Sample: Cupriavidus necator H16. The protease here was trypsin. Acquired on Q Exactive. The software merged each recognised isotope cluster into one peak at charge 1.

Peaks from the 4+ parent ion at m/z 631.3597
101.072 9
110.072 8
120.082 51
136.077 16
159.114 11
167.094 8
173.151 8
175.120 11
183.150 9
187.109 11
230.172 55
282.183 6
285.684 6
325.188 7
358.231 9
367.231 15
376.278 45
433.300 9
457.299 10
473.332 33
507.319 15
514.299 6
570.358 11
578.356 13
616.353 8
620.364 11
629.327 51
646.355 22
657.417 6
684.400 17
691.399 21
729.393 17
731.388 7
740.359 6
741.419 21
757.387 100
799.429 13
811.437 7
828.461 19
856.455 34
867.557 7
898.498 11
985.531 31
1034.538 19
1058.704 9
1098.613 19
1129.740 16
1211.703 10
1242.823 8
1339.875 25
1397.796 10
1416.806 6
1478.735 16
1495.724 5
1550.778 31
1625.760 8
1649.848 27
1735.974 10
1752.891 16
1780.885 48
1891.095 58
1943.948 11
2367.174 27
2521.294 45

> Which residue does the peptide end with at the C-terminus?
The residue is lysine (K).

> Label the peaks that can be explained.
376.28 is y1 +K[+229.1629], 570.36 is y2 +H[+57.0215], 285.68 is y2++, 684.40 is y3 +N, 799.43 is y4 +D, 898.50 is y5 +V, 985.53 is y6 +S, 1098.61 is y7 +L, 1211.70 is y8 +L, 1397.80 is y10 +SV, 367.23 is b1 +[+229.1629]-H, 514.30 is b2 +F, 629.33 is b3 +D, 757.39 is b4 +Q, 856.46 is b5 +V, 740.36 is b4-NH3, 729.39 is a4, 828.46 is a5, 101.07 is Q immonium, 110.07 is H immonium, 120.08 is F immonium, 230.17 is intact tag

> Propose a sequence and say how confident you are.
[+229.1629]-HFDQVIGVSVLLSVDNH[+57.0215]K[+229.1629]
Assignment confidence: 0.90

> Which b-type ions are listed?
b1, b2, b3, b4 and b5.

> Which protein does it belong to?
Ribosome hibernation promoting factor (hpf, P28613), residues 30 to 47.